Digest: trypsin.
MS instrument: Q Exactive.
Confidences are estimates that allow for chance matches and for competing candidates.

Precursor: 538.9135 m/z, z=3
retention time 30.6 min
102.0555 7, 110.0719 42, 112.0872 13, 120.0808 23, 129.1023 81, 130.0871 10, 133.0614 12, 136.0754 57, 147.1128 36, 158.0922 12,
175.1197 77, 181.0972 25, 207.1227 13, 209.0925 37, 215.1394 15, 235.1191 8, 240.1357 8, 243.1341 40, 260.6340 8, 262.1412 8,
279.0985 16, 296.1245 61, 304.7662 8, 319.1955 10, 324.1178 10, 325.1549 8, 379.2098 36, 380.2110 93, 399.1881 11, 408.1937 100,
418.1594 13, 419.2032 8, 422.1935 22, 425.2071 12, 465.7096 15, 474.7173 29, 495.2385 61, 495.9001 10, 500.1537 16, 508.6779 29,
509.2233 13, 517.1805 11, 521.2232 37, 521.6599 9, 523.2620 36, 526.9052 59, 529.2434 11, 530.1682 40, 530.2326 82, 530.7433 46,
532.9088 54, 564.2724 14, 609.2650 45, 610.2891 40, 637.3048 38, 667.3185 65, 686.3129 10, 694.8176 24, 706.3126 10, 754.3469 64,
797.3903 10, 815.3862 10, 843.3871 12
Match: EPDERPHSGSGSGFR 99%
Modifications: none | Molecular formula: C66H99N23O25 | Calculated mass: 1613.7182 Da | Precursor mass error: +0.3 ppm | Matched intensity: 42% | Residues the ladder does not order: E4-H7, G11-S12, G13-F14
Peak identities:
102.0555: a1
110.0719: Imm-H
112.0872: Imm-R-NH3
120.0808: Imm-F
158.0922: y1-NH3
175.1197: y1
209.0925: b2-H2O
324.1178: b3-H2O
325.1549: y7-H2O²⁺
379.2098: y3
422.1935: b7-H2O²⁺
425.2071: y12³⁺
465.7096: b8-H2O²⁺
474.7173: b8²⁺
495.9001: y14³⁺
523.2620: y5
532.9088: parent-H2O³⁺
564.2724: y11-NH3²⁺
609.2650: b5-H2O
610.2891: y6
637.3048: y12²⁺
667.3185: y7
686.3129: y13-NH3²⁺
694.8176: y13²⁺
706.3126: b6-H2O
754.3469: y8
843.3871: b7-H2O